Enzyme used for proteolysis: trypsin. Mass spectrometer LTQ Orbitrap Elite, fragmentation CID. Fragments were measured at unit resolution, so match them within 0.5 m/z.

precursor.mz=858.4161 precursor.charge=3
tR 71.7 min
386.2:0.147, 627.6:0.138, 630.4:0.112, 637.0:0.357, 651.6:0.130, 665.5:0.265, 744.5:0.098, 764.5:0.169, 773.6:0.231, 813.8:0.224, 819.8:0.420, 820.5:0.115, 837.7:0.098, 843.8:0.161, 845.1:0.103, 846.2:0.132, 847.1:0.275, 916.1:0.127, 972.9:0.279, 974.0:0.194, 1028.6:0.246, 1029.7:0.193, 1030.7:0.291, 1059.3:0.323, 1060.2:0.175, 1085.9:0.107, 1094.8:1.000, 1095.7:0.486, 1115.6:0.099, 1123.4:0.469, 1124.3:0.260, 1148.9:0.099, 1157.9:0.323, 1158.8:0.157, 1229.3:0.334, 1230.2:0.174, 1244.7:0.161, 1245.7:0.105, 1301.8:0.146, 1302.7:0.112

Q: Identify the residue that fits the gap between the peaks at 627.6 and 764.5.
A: The gap is 136.9, which matches histidine (H), residue mass 137.1.

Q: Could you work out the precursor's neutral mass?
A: M = (m/z − 1.00728) × 3 = 2572.226 Da.

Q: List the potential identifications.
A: C[Carbamidomethyl]VEQIIEKDEGPFYTHLGAGPNV
Probability: 0.99

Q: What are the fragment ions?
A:
y4	386.2
y7	627.6
b5	630.4
y12++	637.0
b11++	651.6
y13++	665.5
y8	764.5
b13++	773.6
b22+++	819.8
b14-H2O++	846.2
y17++	916.1
y18++	972.9
y10	1028.6
y10 iso1	1029.7
b17++	1030.7
b18++	1059.3
b19-H2O++	1085.9
b19++	1094.8
b9	1115.6
b20++	1123.4
y21-H2O++	1148.9
y21++	1157.9
b10	1244.7
b10 iso1	1245.7
b11	1301.8
b11 iso1	1302.7

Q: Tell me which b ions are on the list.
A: b5, b9, b10, b11, b13, b17, b18, b19, b20 and b22.

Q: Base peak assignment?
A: You are looking at b19++ at m/z 1094.8, which corresponds to the first 19 residues (CVEQIIEKDEGPFYTHLGA), charge 2+.